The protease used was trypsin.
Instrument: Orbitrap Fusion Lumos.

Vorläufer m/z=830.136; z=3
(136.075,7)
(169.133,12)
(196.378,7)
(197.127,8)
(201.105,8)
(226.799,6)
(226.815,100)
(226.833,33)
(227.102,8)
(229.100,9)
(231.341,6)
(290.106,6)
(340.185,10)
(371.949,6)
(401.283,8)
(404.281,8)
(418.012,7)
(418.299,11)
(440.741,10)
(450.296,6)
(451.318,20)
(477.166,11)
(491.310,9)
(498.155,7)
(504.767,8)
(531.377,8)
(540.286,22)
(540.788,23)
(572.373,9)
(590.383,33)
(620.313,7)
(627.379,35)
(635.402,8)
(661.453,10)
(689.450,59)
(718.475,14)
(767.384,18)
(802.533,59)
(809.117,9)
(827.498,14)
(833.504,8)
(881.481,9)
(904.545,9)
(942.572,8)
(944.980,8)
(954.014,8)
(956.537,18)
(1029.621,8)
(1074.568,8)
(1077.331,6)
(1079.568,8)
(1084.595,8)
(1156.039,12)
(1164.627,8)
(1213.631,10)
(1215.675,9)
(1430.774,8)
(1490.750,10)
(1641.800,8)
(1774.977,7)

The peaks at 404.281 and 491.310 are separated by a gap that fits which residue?
Delta = 87.029; match: serine (S) (residue mass 87.032).

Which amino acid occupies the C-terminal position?
R (arginine).

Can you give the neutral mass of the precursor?
Mass (neutral) 2487.386 Da, computed as (m/z − 1.00728) × 3.

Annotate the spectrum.
ion	m/z
y3+	401.283
y5+	627.379
y7+	827.498
y8+	956.537
y9+	1084.595
y10+	1213.631
y12+	1490.750
b1+	404.281
b2+	491.310
b3+	590.383
b4+	689.450
b5+	802.533
b3-H2O+	572.373
a4+	661.453
int. LPE	340.185
Imm-Y	136.075

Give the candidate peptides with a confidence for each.
(tmtpro)-VSVVIPVYNEQESLPELIR - near certain, 99%

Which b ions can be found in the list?
b1, b2, b3, b4 and b5.

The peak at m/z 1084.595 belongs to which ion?
The m/z 1084.595 peak is y9+, meaning the last 9 residues (QESLPELIR), charge 1+.

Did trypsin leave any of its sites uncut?
Count: 0.